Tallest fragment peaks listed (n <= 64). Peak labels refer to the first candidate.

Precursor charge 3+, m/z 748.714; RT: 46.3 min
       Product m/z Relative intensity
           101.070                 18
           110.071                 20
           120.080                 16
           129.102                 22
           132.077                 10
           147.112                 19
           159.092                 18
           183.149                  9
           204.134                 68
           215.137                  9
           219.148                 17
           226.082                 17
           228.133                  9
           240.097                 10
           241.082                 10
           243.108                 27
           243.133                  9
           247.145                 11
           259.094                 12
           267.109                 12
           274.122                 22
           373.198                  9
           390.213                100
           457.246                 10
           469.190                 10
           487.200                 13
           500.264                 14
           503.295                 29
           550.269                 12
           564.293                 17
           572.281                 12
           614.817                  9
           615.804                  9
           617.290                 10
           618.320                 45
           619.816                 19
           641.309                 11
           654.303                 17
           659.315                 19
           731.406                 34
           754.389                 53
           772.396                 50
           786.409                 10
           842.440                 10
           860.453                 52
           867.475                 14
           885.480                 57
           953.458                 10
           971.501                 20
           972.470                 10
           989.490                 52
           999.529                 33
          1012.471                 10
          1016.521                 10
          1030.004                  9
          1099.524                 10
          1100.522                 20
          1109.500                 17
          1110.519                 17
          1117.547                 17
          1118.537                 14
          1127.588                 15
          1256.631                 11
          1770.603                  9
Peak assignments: 147.112 = y1 +K, 204.134 = y2 +G, 390.213 = y3 +W, 503.295 = y4 +I, 618.320 = y5 +D, 731.406 = y6 +I, 860.453 = y7 +E, 989.490 = y8 +E, 1117.547 = y9 +Q, 247.145 = b2 +VF, 572.281 = b5 +THS, 659.315 = b6 +S, 772.396 = b7 +L, 885.480 = b8 +L, 999.529 = b9 +N, 500.264 = b9^2, 1127.588 = b10 +Q, 564.293 = b10^2, 129.102 = y1-H2O, 842.440 = y7-H2O, 972.470 = y8-NH3, 1100.522 = y9-NH3, 550.269 = y9-H2O^2, 641.309 = b6-H2O, 754.389 = b7-H2O, 867.475 = b8-H2O, 619.816 = b11-NH3^2, 219.148 = a2, 215.137 = int EI-CO, 228.133 = int LN, 241.082 = int EE-H2O, 243.108 = int NQ, 243.133 = int EI, 259.094 = int EE, 487.200 = int EEID, 101.070 = immonium Q, 110.071 = immonium H, 120.080 = immonium F, 159.092 = immonium W
Rank 1: VFTHSSLLNQQEEIDIWGK, near certain
Elemental formula: C101H154N26O32
Share of listed intensity explained: 77%
Backbone bonds with an ion: 15 of 18
Neutral mass: 2243.120 Da

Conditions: Sample conditions: run type: standard. Fragmentation: HCD. The sample consists of synthetic peptides.